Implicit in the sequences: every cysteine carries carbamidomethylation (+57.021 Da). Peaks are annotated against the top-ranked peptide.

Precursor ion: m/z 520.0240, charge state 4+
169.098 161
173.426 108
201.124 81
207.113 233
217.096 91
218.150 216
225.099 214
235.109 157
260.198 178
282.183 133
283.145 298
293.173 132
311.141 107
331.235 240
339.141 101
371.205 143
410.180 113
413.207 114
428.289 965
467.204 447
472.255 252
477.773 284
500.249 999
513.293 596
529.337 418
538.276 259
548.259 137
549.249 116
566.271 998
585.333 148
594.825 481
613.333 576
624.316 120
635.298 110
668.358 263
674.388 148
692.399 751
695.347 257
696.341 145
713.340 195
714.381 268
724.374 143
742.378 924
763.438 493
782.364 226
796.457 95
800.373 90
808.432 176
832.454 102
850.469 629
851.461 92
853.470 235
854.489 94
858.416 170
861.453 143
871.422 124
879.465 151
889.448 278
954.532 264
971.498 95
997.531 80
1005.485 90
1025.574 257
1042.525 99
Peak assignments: 218.150 -> y2 +AK; 331.235 -> y3 +L; 954.532 -> y9; 477.773 -> y9++; 1025.574 -> y10 +A; 513.293 -> y10++; 594.825 -> y11++ +Y; 668.358 -> y12++ +F; 371.205 -> b3 +VRD; 500.249 -> b4 +E; 613.333 -> b5 +L; 742.378 -> b6 +E; 889.448 -> b7 +F; 201.124 -> y2-NH3; 472.255 -> a4; 585.333 -> a5; 714.381 -> a6; 861.453 -> a7
Candidate peptides:
* VRDELEFYATGPRPDLAK (confidence 0.99)
Mods: none
Chemical formula: C93H145N25O29
Theoretical neutral mass: 2076.0640 Da
Precursor mass error: +1.4 ppm
Explained intensity: 38%
Bond coverage: 9 of 17
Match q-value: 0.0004
Protein match: L-rhamnonate dehydratase (HMPREF0397_0445, D5RB60)
Order taken from the database: V1-D3, T10-D15, A17-K18

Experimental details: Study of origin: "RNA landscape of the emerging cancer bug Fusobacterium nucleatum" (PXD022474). The sample was prepared from Fusobacterium nucleatum subsp. nucleatum ATCC 23726. The sample: strain: ATCC 23726. Protein digestion was performed with trypsin. MS/MS on Orbitrap Fusion, fragmentation by HCD.